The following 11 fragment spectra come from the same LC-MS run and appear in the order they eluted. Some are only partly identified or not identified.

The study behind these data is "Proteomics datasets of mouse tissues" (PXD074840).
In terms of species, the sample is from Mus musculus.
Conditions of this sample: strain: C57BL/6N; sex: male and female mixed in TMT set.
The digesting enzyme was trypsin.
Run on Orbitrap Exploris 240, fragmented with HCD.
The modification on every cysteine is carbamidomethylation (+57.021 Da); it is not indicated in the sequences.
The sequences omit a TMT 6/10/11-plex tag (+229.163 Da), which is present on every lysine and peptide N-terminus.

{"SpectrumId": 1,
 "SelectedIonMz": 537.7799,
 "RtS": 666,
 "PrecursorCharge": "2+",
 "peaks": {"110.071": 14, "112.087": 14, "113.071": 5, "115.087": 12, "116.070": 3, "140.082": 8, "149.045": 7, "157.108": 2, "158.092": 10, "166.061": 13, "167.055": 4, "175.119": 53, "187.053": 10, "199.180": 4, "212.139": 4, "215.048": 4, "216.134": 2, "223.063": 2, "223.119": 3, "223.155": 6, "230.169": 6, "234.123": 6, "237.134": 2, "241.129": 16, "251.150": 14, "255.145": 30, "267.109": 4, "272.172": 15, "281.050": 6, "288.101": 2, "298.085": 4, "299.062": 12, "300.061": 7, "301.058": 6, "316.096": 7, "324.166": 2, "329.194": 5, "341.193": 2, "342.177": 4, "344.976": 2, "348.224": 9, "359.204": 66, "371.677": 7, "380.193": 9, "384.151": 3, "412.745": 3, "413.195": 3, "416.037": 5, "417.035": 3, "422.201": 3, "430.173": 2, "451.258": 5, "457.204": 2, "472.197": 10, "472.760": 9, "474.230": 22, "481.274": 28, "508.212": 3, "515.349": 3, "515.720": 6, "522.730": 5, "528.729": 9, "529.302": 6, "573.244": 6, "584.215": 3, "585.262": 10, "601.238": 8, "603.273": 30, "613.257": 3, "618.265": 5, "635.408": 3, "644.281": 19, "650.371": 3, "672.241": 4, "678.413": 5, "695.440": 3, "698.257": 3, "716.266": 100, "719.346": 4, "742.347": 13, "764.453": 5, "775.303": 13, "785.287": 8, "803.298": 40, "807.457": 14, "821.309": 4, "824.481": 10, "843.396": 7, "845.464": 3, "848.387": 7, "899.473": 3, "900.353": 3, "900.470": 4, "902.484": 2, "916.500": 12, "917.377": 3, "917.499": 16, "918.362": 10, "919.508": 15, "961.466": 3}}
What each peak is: none made
Match: no confident match
Measured neutral mass: 1073.545 Da

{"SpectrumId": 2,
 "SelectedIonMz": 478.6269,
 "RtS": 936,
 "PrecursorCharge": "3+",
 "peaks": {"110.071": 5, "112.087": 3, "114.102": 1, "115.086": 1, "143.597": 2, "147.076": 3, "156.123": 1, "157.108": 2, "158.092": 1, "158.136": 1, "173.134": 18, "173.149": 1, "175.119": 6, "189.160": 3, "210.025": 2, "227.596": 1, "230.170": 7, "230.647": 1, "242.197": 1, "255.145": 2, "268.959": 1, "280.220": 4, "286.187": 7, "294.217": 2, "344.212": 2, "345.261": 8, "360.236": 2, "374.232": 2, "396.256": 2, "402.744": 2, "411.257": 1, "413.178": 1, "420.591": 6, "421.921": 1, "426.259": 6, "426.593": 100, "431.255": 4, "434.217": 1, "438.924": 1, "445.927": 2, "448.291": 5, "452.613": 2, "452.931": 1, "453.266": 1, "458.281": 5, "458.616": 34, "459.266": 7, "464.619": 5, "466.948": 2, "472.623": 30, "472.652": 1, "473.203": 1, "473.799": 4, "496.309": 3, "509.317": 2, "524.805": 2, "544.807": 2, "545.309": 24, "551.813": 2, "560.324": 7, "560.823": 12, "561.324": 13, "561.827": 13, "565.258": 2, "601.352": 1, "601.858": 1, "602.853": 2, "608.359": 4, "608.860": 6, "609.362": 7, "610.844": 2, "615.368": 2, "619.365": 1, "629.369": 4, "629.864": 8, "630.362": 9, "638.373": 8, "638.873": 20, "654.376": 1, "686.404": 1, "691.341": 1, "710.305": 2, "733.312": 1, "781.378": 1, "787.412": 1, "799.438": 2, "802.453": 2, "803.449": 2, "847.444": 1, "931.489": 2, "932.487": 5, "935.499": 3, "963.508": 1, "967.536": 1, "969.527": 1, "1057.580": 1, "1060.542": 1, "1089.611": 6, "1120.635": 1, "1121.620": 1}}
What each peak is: none made
Match: no peptide assigned
Measured neutral mass: 1432.859 Da

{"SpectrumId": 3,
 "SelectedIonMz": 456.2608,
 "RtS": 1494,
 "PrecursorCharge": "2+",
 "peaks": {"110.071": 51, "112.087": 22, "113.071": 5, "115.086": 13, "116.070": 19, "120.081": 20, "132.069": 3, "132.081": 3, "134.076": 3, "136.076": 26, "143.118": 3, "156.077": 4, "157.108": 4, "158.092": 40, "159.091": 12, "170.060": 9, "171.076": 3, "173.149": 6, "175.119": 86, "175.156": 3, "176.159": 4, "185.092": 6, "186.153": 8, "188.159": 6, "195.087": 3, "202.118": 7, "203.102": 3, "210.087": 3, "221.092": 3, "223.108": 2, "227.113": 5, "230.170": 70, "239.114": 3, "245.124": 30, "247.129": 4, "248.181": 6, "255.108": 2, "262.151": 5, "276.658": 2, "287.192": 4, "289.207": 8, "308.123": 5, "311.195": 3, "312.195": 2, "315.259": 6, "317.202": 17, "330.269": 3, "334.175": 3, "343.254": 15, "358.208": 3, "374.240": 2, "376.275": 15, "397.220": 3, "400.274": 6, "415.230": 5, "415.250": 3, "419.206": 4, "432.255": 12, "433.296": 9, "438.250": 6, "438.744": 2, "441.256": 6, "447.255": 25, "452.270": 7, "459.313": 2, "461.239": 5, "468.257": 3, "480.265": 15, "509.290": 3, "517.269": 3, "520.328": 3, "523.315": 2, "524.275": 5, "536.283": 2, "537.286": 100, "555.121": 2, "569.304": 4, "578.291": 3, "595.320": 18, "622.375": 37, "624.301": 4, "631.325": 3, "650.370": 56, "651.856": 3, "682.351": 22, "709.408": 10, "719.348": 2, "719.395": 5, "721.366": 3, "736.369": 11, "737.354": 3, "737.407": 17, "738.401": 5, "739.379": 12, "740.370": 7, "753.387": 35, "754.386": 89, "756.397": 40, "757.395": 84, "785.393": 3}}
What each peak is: none made
Match: unidentified
Measured neutral mass: 910.507 Da

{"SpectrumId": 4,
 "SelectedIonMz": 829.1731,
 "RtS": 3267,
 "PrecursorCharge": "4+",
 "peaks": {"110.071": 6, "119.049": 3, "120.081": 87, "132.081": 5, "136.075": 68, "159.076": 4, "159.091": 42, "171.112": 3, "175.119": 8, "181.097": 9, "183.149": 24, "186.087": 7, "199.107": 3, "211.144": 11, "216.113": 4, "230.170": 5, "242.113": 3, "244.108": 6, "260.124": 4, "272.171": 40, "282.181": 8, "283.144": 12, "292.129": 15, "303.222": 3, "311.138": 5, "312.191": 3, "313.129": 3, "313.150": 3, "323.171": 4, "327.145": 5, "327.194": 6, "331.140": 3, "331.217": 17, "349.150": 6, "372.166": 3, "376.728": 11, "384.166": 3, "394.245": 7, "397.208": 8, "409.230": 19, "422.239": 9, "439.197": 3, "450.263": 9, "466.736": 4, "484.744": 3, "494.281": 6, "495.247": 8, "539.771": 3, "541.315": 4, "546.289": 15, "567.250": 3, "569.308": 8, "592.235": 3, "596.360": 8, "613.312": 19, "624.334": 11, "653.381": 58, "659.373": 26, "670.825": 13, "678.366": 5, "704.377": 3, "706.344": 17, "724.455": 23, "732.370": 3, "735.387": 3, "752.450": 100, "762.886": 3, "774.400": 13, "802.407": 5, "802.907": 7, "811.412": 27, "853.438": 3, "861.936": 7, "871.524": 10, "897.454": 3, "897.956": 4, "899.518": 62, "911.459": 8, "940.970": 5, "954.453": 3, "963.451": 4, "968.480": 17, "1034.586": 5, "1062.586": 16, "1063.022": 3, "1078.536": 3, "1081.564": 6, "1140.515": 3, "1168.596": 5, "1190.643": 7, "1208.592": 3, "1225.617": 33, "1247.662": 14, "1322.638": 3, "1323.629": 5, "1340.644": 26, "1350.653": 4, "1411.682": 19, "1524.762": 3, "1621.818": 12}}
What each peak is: none made
Match: unknown
Measured neutral mass: 3312.663 Da

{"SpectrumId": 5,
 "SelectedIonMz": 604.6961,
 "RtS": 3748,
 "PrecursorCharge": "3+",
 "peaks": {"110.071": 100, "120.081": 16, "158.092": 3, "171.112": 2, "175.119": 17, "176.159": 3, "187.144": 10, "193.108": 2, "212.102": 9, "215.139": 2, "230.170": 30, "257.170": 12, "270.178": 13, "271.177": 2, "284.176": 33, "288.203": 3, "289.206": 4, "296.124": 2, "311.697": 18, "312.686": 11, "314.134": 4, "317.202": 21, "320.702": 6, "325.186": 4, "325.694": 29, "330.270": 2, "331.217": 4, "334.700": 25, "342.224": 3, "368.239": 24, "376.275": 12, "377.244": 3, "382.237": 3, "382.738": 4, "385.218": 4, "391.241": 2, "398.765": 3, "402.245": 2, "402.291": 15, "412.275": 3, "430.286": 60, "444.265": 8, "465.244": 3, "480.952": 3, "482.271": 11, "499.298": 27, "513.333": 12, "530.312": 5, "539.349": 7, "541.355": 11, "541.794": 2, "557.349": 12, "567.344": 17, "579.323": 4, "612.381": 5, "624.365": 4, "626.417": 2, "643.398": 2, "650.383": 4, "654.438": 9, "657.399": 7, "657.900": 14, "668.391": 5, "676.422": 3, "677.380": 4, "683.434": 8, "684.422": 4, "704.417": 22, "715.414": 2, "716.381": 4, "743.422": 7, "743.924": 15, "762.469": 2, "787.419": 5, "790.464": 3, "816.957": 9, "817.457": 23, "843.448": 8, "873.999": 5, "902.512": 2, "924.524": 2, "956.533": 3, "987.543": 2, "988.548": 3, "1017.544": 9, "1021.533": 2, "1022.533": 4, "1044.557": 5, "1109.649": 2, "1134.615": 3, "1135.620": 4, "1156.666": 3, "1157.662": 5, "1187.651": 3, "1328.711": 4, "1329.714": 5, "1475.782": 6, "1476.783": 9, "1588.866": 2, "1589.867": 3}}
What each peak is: y1 +R (175.119), y4 +QIY (579.323), y5 +H (716.381), y6 +A (787.419), y8 +SL (987.543), y9 +G (1044.557), b1 +T (331.217), b3 +PI (541.355), b4 +L (654.438), y1-NH3 (158.092), immonium H (110.071), tag ion (230.170), y8 M+1 (988.548)
Match: TPILLGSLAHQIYR isolated at M+1 (90%)
Mods: only the fixed ones; Calculated mass: 1810.0668 Da; Measured neutral mass: 1811.066 Da (M+1 peak)
Another precursor seems to contribute: SLHTLFGDKLCAIPNLR, charge 4, m/z 604.10; its peaks: y2 (288.203), y3 (402.245), b2 (430.286), y4 (499.298), b3 (567.344), y5 (612.381), b4 (668.391), y7 (843.448), y8 (956.533)

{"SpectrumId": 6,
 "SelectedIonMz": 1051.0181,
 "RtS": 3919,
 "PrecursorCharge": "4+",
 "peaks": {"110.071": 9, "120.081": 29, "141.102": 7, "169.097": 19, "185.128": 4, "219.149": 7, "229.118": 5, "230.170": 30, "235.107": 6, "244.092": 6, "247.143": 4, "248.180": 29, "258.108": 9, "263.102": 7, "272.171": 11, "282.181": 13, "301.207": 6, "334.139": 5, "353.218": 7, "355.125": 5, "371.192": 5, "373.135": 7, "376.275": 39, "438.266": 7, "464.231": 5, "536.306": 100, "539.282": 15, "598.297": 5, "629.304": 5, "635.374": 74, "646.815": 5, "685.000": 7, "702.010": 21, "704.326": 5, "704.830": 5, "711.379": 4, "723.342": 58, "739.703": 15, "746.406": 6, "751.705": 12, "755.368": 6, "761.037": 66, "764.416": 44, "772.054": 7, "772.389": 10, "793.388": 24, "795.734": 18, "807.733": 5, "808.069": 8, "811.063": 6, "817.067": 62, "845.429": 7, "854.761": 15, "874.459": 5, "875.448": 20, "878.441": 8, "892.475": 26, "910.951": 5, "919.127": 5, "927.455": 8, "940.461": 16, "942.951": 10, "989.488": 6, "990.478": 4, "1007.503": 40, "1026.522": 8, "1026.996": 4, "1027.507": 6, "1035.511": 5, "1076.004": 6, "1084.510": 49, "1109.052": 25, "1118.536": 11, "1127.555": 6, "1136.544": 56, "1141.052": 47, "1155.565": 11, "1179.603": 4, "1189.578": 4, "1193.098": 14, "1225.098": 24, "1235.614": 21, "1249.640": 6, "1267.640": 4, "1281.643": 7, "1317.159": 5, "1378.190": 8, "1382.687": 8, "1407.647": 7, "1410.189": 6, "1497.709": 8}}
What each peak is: none made
Match: no reliable match
Measured neutral mass: 4200.043 Da

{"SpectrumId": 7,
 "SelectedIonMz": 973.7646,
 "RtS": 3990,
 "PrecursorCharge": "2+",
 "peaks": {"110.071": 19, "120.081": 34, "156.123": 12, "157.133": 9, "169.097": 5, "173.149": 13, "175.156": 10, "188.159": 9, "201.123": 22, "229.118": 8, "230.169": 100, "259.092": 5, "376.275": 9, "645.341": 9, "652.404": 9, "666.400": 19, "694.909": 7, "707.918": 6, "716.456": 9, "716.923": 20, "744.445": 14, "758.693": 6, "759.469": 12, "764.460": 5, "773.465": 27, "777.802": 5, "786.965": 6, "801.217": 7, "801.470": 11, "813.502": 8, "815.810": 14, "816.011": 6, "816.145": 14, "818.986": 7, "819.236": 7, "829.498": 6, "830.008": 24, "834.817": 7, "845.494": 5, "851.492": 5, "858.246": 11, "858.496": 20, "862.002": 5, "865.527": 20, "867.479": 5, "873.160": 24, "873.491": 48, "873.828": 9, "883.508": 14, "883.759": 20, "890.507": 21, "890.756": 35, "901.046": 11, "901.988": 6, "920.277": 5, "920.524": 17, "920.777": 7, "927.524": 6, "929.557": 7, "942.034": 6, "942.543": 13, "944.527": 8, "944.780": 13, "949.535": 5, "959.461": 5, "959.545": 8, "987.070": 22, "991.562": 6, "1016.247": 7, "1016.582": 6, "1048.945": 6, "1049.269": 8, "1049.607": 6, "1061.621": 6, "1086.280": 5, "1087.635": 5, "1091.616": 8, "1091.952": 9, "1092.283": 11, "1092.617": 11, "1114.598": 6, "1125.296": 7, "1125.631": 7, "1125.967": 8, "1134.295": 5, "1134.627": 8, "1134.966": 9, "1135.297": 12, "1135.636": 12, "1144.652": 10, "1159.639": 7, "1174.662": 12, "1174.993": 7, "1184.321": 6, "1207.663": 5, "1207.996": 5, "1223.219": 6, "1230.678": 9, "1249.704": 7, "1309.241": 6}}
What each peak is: none made
Match: unknown
Measured neutral mass: 1945.515 Da

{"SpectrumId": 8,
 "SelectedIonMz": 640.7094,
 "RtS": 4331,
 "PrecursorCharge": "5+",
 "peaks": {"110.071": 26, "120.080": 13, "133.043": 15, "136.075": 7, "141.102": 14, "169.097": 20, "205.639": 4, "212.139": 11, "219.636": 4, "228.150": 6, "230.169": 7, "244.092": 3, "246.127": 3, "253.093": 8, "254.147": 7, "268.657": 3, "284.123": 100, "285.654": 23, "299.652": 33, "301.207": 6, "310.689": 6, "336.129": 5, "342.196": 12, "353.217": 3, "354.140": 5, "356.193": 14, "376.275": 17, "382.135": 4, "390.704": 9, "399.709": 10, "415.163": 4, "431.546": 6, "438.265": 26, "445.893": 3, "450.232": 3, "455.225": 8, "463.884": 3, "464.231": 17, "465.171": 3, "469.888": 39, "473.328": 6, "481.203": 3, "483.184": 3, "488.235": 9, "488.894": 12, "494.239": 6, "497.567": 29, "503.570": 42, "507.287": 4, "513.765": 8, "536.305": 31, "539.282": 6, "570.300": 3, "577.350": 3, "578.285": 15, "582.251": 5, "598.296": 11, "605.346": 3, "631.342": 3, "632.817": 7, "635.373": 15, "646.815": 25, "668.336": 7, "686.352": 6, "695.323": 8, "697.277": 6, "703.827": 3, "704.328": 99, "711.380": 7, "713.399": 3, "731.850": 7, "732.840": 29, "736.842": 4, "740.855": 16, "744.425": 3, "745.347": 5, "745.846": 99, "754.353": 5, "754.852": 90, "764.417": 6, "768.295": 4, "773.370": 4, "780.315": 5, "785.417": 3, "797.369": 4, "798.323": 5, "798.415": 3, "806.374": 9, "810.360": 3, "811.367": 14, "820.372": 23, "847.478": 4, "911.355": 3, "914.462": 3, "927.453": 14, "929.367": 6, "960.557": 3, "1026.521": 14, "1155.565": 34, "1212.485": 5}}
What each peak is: none made
Match: no reliable match
Measured neutral mass: 3198.511 Da

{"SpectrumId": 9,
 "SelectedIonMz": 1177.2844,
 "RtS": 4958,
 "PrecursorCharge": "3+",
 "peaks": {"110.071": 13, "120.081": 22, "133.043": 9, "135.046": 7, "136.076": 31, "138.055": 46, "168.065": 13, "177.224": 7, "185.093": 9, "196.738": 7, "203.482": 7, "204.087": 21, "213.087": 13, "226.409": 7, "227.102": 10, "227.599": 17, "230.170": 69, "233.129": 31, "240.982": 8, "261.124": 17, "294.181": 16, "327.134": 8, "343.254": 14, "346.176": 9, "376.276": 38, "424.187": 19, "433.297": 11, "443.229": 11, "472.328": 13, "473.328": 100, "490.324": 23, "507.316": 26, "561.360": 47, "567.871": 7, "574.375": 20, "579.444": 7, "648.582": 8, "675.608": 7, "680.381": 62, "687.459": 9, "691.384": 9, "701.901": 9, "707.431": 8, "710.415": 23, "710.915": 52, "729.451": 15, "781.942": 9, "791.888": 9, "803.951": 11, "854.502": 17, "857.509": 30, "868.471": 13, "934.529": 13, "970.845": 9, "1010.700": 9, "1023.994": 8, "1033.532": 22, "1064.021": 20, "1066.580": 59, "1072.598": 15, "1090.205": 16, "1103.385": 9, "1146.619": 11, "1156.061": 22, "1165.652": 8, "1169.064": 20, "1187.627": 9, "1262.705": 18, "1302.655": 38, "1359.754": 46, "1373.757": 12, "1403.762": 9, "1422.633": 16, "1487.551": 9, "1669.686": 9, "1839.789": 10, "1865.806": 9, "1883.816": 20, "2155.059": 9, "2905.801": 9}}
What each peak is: none made
Match: not identified
Measured neutral mass: 3528.831 Da

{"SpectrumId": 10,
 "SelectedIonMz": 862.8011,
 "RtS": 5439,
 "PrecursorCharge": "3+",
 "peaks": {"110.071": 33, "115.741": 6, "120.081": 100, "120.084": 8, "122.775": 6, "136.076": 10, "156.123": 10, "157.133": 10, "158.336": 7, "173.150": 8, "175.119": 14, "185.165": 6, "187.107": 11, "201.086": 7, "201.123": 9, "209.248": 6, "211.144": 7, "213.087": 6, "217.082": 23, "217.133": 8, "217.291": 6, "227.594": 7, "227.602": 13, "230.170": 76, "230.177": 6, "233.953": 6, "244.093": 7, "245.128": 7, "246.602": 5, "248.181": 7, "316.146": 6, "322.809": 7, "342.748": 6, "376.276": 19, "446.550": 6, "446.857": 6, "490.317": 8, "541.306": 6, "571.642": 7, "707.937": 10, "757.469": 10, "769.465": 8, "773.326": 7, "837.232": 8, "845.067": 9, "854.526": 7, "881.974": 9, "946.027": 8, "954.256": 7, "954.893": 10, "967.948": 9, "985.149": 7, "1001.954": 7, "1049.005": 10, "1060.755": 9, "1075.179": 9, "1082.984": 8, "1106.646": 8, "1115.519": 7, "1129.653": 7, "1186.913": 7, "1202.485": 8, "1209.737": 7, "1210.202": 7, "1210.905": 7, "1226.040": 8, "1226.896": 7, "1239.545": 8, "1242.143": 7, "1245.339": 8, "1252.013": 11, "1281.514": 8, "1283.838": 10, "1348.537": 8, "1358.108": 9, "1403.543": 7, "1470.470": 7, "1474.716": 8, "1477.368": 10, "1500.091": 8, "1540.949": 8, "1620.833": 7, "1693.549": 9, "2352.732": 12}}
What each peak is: none made
Match: none found
Measured neutral mass: 2585.381 Da

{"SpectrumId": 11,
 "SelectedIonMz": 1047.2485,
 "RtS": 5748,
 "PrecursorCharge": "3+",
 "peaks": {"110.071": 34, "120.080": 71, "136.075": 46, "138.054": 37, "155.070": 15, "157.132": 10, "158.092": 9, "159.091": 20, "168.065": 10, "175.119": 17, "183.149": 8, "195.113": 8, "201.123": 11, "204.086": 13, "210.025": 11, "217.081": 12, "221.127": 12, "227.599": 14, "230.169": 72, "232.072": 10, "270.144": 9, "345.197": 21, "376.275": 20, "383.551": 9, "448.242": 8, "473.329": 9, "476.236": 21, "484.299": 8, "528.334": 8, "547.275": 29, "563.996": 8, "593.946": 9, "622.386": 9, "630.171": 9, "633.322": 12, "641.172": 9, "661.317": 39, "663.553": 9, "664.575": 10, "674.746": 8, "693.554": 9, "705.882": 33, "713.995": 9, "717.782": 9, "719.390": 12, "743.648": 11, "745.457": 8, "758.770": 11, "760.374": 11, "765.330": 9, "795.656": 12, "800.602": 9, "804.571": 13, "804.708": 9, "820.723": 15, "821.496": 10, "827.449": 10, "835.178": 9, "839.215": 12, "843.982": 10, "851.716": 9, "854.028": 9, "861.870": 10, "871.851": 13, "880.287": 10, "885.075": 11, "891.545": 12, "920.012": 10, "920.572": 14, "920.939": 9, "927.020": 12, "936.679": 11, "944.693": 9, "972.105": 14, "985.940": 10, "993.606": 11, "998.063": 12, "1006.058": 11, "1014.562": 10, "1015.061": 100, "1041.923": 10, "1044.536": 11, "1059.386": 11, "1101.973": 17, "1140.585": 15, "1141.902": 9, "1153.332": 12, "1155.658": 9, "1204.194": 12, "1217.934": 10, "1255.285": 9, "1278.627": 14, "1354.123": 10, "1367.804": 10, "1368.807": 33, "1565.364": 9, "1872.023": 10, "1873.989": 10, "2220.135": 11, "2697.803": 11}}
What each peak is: none made
Match: unknown
Measured neutral mass: 3138.724 Da